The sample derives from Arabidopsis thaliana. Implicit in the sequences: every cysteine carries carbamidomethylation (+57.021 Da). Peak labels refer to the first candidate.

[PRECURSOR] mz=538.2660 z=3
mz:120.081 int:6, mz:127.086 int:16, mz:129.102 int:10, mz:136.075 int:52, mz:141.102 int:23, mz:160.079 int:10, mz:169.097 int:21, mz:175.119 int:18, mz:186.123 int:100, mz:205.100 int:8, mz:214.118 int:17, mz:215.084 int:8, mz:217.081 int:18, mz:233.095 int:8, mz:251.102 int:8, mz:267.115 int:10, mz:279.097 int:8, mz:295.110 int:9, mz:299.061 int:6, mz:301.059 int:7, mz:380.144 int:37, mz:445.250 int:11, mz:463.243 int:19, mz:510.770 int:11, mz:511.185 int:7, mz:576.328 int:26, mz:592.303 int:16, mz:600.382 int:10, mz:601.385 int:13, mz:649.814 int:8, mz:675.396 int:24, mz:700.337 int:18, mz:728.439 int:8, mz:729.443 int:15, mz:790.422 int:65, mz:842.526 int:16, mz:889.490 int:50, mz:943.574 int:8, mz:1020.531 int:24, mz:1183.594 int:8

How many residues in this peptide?
Length: 13 residues.

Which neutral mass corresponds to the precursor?
By the relation M = (m/z − 1.00728) × 3, M is 1611.776 Da.

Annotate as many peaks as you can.
y1 +R	175.12
y3 +CK	463.24
y4 +I	576.33
y5 +V	675.40
y6 +D	790.42
y7 +V	889.49
y7++	445.25
y8 +M	1020.53
y8++	510.77
y9 +Y	1183.59
y9++	592.30
y10++ +D	649.81
y11++ +T	700.34
b2 +NV	214.12
a2	186.12
internal TD	217.08
internal DY-CO	251.10
internal YM-CO	267.12
internal DY	279.10
internal YM	295.11
internal TDY	380.14
internal TDYM	511.19
imm. Y	136.08

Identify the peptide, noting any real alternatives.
{"NVTDYMVDVICKR": 0.99}

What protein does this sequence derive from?
Pyrophosphate--fructose 6-phosphate 1-phosphotransferase subunit beta 1 (PFP-BETA1, Q8W4M5), residues 309 to 321.

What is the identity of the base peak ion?
What appears at m/z 186.123 is a2, namely the first 2 residues (NV), charge 1+, minus CO.

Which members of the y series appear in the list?
y1, y3, y4, y5, y6, y7, y8, y9, y10 and y11.